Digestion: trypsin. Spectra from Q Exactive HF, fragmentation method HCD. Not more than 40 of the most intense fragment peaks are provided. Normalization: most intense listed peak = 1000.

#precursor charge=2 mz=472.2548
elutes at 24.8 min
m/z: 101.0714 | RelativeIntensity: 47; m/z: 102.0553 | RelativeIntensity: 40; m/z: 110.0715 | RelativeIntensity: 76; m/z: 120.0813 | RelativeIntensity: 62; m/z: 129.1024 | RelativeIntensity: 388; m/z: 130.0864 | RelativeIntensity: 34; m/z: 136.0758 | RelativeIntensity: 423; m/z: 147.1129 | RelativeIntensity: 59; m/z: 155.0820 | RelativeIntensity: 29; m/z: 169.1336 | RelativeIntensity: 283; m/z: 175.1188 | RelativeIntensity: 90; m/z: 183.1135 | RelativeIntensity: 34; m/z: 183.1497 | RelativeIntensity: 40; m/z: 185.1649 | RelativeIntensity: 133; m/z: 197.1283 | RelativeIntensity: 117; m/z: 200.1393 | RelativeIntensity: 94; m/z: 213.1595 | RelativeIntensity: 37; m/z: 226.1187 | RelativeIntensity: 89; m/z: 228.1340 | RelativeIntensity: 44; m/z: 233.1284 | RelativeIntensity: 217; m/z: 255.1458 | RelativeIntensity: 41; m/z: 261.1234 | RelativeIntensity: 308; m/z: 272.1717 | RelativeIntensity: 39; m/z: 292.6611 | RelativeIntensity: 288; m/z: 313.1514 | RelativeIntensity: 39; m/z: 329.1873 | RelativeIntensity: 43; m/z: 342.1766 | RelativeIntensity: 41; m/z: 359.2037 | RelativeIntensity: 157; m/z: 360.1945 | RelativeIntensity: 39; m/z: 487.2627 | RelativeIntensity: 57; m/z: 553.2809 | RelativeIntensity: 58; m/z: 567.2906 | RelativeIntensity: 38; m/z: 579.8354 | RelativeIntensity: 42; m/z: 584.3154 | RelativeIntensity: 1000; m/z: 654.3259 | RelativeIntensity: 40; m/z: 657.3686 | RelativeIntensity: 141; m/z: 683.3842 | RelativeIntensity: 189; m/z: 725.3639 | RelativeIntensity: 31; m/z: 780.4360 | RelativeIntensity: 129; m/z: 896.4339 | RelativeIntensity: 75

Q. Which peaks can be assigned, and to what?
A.
  175.1188 y1 +R
  272.1717 y2 +P
  359.2037 y3 +S
  487.2627 y4 +Q
  584.3154 y5 +P
  292.6611 y5^2
  683.3842 y6 +V
  780.4360 y7 +P
  261.1234 b2 +YP
  360.1945 b3 +V
  255.1458 y2-17
  567.2906 b5-18
  654.3259 b6-18
  233.1284 a2
  169.1336 PV-28 internal
  197.1283 PV internal
  226.1187 PQ internal
  313.1514 PQS internal
  101.0714 Q immonium
  136.0758 Y immonium

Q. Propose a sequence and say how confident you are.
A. YPVPQSPR, firm, 99%

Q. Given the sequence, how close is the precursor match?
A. Theoretical m/z = 472.2534, thus error = +2.9 ppm.